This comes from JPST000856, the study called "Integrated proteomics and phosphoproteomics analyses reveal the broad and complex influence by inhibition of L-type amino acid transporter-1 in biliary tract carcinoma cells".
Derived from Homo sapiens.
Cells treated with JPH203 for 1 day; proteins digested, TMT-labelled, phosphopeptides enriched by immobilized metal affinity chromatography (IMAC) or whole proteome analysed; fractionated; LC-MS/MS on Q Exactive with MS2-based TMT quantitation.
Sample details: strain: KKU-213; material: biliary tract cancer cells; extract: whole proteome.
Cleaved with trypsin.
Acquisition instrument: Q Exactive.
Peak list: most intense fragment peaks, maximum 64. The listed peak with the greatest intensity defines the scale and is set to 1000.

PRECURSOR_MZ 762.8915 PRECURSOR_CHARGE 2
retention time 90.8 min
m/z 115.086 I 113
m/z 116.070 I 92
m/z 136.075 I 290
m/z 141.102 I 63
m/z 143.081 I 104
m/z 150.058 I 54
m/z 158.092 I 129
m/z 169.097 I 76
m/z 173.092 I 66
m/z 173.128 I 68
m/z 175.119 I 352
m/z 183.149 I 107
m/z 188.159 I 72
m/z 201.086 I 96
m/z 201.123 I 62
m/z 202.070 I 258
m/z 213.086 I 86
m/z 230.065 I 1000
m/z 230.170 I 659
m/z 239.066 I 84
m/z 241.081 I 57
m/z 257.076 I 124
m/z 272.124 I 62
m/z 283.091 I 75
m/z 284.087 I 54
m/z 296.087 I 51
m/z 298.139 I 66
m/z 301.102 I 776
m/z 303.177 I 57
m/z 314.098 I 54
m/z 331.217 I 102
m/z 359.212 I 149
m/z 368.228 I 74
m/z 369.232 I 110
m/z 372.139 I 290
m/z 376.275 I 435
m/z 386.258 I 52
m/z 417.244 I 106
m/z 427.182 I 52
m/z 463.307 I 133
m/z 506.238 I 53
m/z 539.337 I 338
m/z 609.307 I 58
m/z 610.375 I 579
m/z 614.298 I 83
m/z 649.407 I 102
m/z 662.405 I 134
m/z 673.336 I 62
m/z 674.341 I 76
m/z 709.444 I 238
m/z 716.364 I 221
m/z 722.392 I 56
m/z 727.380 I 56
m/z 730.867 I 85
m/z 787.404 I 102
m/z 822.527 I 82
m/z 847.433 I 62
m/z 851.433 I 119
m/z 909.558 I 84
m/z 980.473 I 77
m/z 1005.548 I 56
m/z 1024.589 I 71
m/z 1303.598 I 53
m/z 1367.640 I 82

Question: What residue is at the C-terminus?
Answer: Arginine, i.e. R.

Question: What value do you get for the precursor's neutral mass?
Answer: First m/z − 1.00728, then × 2: 1523.768 Da.

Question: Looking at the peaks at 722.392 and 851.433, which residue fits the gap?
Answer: It works out to 129.041, which fits glutamate (E) (residue mass 129.043).

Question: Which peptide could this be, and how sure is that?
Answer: [+229.1629]-EYSIEEIEAGR - 99%

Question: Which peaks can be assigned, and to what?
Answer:
136.075 → immonium Y
158.092 → y1-NH3
175.119 → y1
230.170 → cleaved tag
303.177 → y3
331.217 → a1
359.212 → b1
609.307 → b3
674.341 → y6
722.392 → b4
851.433 → b5
980.473 → b6

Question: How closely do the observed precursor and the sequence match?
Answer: m/z (calc) = 762.8908; error = +0.9 ppm.

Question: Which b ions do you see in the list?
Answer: b1, b3, b4, b5 and b6.